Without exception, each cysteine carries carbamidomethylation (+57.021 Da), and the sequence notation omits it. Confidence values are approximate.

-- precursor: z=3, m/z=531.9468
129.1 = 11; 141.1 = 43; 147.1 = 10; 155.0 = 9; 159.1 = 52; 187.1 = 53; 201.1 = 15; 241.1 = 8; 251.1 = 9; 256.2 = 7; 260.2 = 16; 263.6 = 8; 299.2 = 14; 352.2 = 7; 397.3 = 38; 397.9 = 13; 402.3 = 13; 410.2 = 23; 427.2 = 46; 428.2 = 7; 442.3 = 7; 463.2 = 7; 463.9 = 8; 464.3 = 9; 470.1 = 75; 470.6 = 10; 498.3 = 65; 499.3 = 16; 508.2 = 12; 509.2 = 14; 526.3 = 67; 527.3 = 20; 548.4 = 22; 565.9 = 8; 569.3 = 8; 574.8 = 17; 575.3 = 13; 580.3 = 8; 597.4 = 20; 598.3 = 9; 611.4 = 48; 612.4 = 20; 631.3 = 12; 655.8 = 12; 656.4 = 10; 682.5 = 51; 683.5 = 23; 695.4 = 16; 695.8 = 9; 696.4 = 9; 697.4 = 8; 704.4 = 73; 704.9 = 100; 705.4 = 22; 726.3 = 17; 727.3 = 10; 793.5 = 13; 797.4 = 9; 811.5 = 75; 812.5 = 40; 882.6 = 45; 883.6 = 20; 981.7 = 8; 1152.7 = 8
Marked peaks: y7 (811.5), y14+++ (470.1), y14++ (704.4), precursor-H2O+++ (526.3), y4 (498.3), b2 (187.1), a2 (159.1), y6 (682.5), y5 (611.4), y8 (882.6), y7 13C (812.5), y3 (397.3), y6 13C (683.5), y10++ (548.4), y8 13C (883.6), y5 13C (612.4), y2 (260.2), y7-H2O (793.5), y13++ (655.8), y1-H2O (129.1), y1 (147.1), y9 (981.7), y11 (1152.7), b5 (442.3), a3 (256.2)
Candidate peptides:
  GEPGTGNVAEAITHIK (99%)
PTMs: none; Monoisotopic mass: 1592.8158 Da; Mass error: +1.7 ppm; Cleavages seen: 13 of 15; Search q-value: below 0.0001; Protein's organism: Nitrosopumilus maritimus; Measured neutral mass: 1592.819 Da

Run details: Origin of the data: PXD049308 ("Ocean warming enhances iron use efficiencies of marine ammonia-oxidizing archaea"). Derived from Nitrosopumilus maritimus SCM1. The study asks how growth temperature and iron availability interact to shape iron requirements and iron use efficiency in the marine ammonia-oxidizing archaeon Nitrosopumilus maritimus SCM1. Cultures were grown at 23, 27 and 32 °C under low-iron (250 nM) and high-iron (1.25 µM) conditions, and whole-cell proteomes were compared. Mid-exponential cells; proteins extracted by modified bead-beating method, trypsin digested; LC-MS/MS on Dionex nanoLC coupled to Thermo Orbitrap Fusion. Sample conditions: strain: SCM1; material: whole cells; medium: trace metal clean medium with 1 mM ammonia. The protein sample was treated with trypsin for digestion. These spectra were measured on Orbitrap Fusion. Fragments were measured at unit resolution, so match them within 0.5 m/z.